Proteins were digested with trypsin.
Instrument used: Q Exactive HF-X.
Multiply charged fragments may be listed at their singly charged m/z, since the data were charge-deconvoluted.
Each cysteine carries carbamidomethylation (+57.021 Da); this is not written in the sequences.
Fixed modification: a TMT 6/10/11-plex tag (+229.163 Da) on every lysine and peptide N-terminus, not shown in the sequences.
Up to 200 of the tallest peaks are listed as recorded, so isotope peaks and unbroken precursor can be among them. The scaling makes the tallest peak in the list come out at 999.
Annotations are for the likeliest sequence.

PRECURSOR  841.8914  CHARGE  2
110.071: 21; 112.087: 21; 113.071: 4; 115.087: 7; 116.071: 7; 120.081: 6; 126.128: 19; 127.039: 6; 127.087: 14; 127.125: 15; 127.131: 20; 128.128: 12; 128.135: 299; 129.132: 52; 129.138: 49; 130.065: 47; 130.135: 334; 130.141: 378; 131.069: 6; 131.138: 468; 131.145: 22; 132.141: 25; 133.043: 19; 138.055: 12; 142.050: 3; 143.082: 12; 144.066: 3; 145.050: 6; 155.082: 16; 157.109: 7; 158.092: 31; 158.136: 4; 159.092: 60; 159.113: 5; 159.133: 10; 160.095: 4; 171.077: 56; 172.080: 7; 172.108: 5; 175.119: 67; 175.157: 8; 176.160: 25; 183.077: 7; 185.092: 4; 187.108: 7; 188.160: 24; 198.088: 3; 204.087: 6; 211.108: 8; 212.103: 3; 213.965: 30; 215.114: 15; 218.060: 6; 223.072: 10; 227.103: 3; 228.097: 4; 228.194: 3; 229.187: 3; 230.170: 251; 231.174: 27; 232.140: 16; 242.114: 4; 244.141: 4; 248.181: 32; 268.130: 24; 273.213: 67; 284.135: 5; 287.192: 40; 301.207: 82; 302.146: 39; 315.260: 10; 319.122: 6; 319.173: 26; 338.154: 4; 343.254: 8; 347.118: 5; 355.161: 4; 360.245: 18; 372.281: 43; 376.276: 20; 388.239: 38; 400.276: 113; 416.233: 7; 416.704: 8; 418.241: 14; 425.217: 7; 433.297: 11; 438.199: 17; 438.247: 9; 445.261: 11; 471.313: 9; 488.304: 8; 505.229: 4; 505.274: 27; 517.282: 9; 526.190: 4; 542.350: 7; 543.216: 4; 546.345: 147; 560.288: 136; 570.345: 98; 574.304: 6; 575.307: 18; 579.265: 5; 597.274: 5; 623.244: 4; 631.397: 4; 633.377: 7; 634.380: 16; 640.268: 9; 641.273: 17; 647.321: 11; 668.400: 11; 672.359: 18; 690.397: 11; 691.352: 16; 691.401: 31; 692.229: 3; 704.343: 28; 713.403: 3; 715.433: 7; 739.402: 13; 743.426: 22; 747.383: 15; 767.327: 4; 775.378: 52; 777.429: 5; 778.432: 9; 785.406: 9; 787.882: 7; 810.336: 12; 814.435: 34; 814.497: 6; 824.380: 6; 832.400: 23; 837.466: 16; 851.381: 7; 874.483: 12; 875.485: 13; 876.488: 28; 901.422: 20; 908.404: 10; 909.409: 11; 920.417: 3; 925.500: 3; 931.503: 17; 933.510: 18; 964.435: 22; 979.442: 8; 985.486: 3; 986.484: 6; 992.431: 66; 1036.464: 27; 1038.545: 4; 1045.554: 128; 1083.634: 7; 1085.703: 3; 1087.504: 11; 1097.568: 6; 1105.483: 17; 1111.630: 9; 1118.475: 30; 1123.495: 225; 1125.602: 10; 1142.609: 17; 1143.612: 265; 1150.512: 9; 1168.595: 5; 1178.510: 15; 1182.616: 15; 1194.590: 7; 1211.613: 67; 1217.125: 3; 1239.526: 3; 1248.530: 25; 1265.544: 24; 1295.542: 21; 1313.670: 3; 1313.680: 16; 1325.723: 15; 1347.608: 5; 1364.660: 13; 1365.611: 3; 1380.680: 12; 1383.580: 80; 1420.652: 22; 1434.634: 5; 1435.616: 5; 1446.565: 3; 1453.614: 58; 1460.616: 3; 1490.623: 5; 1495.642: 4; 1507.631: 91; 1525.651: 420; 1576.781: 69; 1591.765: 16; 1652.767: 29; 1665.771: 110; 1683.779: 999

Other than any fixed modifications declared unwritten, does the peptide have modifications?
No, none to report.

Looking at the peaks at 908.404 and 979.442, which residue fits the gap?
Peak-to-peak difference 71.038; matches alanine (A), residue mass 71.037.

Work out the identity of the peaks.
175.119 → y1 +R
232.140 → y2 +G
319.173 → y3 +S
418.241 → y4 +V
505.274 → y5 +S
691.352 → y6 +W
851.381 → y7 +C
908.404 → y8 +G
979.442 → y9 +A
1036.464 → y10 +G
1123.495 → y11 +S
1295.542 → y13 +GD
301.207 → b1 +A
388.239 → b2 +S
445.261 → b3 +G
560.288 → b4 +D
647.321 → b5 +S
704.343 → b6 +G
775.378 → b7 +A
832.400 → b8 +G
992.431 → b9 +C
1178.510 → b10 +W
1265.544 → b11 +S
157.109 → y1-H2O
158.092 → y1-NH3
215.114 → y2-NH3
302.146 → y3-NH3
1105.483 → y11-H2O
273.213 → a1
360.245 → a2
747.383 → a7
964.435 → a9
1150.512 → a10
347.118 → int. SGDS
112.087 → immonium R-NH3
133.043 → immonium C(cam)
159.092 → immonium W
230.170 → tag ion
126.128 → tag reporter
127.125 → tag reporter
127.131 → tag reporter
128.128 → tag reporter
128.135 → tag reporter
129.132 → tag reporter
129.138 → tag reporter
130.135 → tag reporter
130.141 → tag reporter
131.138 → tag reporter
131.145 → tag reporter
132.141 → tag reporter+i
160.095 → immonium W+i
231.174 → tag ion+i
909.409 → y8+i

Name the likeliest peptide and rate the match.
ASGDSGAGCWSVSGR
Assignment confidence: very strong

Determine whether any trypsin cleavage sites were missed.
Missed cleavages: none.

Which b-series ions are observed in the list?
b1, b2, b3, b4, b5, b6, b7, b8, b9, b10 and b11.

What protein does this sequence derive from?
Tripeptidyl-peptidase 1 (TPP1, O14773), residues 357 to 371.

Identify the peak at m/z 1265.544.
Peak at m/z 1265.544, assigned b11: the first 11 residues (ASGDSGAGCWS), charge 1+.